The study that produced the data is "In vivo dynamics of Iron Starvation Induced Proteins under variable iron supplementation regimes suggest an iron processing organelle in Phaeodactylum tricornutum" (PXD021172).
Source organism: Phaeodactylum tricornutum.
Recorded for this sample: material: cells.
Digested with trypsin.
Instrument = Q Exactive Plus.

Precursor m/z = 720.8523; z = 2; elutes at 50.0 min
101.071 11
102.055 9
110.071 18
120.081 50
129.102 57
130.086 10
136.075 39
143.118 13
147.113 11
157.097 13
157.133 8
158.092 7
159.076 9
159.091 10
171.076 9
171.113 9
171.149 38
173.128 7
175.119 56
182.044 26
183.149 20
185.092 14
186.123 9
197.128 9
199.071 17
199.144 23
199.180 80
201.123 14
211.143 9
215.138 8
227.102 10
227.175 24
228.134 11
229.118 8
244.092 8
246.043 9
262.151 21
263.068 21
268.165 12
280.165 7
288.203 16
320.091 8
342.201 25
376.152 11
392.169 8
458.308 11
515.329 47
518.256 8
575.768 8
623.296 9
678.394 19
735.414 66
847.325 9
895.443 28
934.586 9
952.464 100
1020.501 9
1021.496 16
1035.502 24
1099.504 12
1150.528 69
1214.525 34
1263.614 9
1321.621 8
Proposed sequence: ILDM[+15.9949]GC[+57.0215]GYGGLLR (99%)
Modifications: oxidation on M4 and carbamidomethylation on C6
Monoisotopic mass: 1439.6901 Da
Mass error: -0.0 ppm
Explained intensity: 58%
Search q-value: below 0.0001
Organism: Phaeodactylum tricornutum
Residues the ladder does not order: G10-L11
Explained peaks:
101.071 11 none
102.055 9 none
110.071 18 none
120.081 50 none
129.102 57 none
130.086 10 none
136.075 39 immonium Y
143.118 13 internal GL-CO
147.113 11 none
157.097 13 none
157.133 8 none
158.092 7 y1-NH3
159.076 9 none
159.091 10 none
171.076 9 none
171.113 9 internal GL
171.149 38 none
173.128 7 none
175.119 56 y1
182.044 26 none
183.149 20 none
185.092 14 none
186.123 9 none
197.128 9 none
199.071 17 none
199.144 23 none
199.180 80 a2
201.123 14 internal LD-CO
211.143 9 none
215.138 8 none
227.102 10 none
227.175 24 b2
228.134 11 internal GGL
229.118 8 internal LD
244.092 8 none
246.043 9 none
262.151 21 none
263.068 21 internal DM[+15.9949]
268.165 12 none
280.165 7 none
288.203 16 y2
320.091 8 internal DM[+15.9949]G
342.201 25 b3
376.152 11 internal LDM[+15.9949]
392.169 8 none
458.308 11 y4
515.329 47 y5
518.256 8 none
575.768 8 none
623.296 9 none
678.394 19 y6
735.414 66 y7
847.325 9 none
895.443 28 y8
934.586 9 none
952.464 100 y9
1020.501 9 none
1021.496 16 none
1035.502 24 y10-CH4SO
1099.504 12 y10
1150.528 69 y11-CH4SO
1214.525 34 y11
1263.614 9 y12-CH4SO
1321.621 8 none